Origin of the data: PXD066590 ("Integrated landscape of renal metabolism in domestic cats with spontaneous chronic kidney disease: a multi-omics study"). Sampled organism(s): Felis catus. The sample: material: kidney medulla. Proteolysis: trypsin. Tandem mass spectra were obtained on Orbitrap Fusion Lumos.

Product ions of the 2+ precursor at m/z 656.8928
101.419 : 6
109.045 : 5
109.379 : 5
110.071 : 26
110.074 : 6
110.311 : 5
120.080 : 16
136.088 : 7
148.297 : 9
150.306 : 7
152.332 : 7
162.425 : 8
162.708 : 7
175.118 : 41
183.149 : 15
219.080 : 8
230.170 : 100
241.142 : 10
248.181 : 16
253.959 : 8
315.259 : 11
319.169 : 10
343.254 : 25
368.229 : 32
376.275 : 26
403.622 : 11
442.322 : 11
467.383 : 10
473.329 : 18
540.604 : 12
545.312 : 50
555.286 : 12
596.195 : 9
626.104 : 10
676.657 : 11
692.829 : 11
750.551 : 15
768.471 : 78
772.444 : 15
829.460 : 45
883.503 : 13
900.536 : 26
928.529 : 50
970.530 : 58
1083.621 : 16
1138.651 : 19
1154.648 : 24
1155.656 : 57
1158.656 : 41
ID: [TMT6plex]-ISDLGGGVPLR (0.99)
Elemental formula: C55[13C]4H102N15[15N]O17; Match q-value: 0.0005; Protein match: Protein-serine/threonine kinase (PDK3, A0ABI7YB08); Residues: 285-295; Organism: Felis catus; Observed mass: 1311.771 Da; Order not fixed by the main ion series: L4-G6, P9-L10
Peak assignments: 175.118 (y1); 768.471 (y8); 883.503 (y9); 970.530 (y10); 343.254 (b1); 545.312 (b3); 772.444 (b6); 829.460 (b7); 928.529 (b8); 368.229 (y3-NH3); 315.259 (a1); 900.536 (a8); 230.170 (intact tag)